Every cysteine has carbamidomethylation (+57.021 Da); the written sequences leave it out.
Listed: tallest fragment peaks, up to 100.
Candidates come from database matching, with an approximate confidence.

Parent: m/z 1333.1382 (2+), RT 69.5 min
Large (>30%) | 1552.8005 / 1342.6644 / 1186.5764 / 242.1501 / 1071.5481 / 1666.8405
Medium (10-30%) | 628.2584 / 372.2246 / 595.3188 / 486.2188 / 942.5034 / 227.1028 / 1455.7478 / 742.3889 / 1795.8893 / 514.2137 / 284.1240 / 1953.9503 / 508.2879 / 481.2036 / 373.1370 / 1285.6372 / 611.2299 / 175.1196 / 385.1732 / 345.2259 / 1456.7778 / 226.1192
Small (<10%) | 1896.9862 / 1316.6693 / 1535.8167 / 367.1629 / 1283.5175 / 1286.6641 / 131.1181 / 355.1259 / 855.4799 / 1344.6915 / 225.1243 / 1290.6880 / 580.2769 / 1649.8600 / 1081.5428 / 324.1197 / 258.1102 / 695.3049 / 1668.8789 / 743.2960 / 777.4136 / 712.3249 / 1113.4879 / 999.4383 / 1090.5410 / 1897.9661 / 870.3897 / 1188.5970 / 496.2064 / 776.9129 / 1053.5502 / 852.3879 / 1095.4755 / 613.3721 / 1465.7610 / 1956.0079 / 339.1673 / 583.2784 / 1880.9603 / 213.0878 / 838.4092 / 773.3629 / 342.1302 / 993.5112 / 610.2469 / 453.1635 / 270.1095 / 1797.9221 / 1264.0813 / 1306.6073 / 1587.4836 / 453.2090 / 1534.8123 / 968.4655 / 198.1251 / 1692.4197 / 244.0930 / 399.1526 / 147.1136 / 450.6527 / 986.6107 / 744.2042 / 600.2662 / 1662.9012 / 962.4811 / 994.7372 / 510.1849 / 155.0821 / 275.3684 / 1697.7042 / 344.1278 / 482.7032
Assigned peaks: y1 +R 175.1196; y3 +GL 345.2259; y4 +Y 508.2879; y5 +S 595.3188; y6 +F 742.3889; y7 +L 855.4799; y8 +S 942.5034; y9 +E 1071.5481; y10 +D 1186.5764; y11 +V 1285.6372; y12 +G 1342.6644; y13 +L 1455.7478; y14 +P 1552.8005; y14++ 776.9129; y15 +N 1666.8405; y16 +E 1795.8893; y18 +GT 1953.9503; y20++ +PE 1090.5410; b2 +LQ 242.1501; b4 +ED 486.2188; b5 +P 583.2784; b6 +E 712.3249; b8 +GT 870.3897; b9 +E 999.4383; b10 +N 1113.4879; y9-H2O 1053.5502; y14-H2O 1534.8123; y18-H2O++ 968.4655; y20-H2O++ 1081.5428; b2-NH3 225.1243; b8-H2O 852.3879; b10-H2O 1095.4755; int. DP 213.0878; int. PE 227.1028; int. EN 244.0930; int. QE 258.1102; int. PEG 284.1240; int. EDP-H2O 324.1197; int. EDP 342.1302; int. QED-H2O 355.1259; int. QED 373.1370; int. PEGT 385.1732; int. DPEG 399.1526; int. PEGTE 514.2137; int. PEGTEN 628.2584; y14++ isotope 777.4136
Plausible peptides:
#1 LQEDPEGTENPLGVDESLFSYGLR | 99%
Modified residues: none
Elemental formula: C116H177N29O43
Precursor error: +2.4 ppm
Cleavages seen: 19 of 23
Source protein: Src-like-adapter (SLA, Q13239)
Protein positions: 207-230
Species: Homo sapiens
Observed mass: 2664.262 Da

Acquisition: Sample organism: Homo sapiens. Experimental condition: clinical group: histologically normal; time: adult; material: monocytes; extract: basic reversed-phase peptide fractionation; method: basic reversed-phase fractionation, LTQ Orbitrap Elite; fraction: 12. The enzyme used for digestion was trypsin. Peptide fragmentation: HCD.